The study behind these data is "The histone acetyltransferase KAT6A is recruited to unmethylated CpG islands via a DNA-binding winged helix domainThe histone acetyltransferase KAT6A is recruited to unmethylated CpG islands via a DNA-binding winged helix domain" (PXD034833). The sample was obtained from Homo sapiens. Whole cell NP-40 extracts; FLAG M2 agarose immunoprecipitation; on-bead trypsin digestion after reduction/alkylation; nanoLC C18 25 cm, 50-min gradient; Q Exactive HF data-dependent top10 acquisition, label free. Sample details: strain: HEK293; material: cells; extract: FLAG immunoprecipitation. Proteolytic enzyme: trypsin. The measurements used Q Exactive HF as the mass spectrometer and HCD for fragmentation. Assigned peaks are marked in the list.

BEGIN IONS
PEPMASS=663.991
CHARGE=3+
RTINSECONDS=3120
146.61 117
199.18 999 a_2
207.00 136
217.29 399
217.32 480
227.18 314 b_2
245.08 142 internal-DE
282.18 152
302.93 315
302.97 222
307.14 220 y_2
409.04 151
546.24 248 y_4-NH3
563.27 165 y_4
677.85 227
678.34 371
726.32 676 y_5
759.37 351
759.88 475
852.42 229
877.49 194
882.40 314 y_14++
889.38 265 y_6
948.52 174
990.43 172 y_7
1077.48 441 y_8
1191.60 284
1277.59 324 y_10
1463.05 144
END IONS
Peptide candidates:
1. LLDENKSLSTYYQQC[Carbamidomethyl]K (confidence 0.99)
Modified residues: carbamidomethylation on C15
Elemental formula: C86H136N22O30S
Bonds covered: 8 of 15
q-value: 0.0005
Species: Homo sapiens
Observed mass: 1988.951 Da
Residues whose order the peaks leave open: D3-K6, S7-L8, C15-K16